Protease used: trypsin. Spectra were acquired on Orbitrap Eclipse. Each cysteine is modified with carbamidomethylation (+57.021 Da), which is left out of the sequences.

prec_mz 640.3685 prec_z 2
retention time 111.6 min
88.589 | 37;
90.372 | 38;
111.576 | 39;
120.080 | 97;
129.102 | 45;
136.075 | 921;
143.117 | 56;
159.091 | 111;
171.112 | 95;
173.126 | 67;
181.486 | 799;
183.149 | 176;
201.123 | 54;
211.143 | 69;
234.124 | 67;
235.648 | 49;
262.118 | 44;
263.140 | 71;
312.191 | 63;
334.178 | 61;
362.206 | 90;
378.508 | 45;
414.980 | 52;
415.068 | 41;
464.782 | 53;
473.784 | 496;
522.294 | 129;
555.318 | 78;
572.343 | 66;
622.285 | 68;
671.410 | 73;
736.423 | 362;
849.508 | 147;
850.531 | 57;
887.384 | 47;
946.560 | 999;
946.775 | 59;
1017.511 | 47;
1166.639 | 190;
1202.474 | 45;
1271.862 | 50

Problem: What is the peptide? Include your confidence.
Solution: {"IGYPITLFVEK": "secure, 99%"}

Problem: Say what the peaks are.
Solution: 120.080 -> F immonium, 129.102 -> y1-18, 136.075 -> Y immonium, 143.117 -> a2, 171.112 -> b2, 183.149 -> int PI-28, 211.143 -> int PI, 312.191 -> int PIT, 334.178 -> b3, 362.206 -> int TLF, 464.782 -> y8-18^2, 473.784 -> y8^2, 522.294 -> y4, 555.318 -> y9^2, 572.343 -> int PITLF, 671.410 -> int PITLFV, 736.423 -> y6, 849.508 -> y7, 946.560 -> y8, 1166.639 -> y10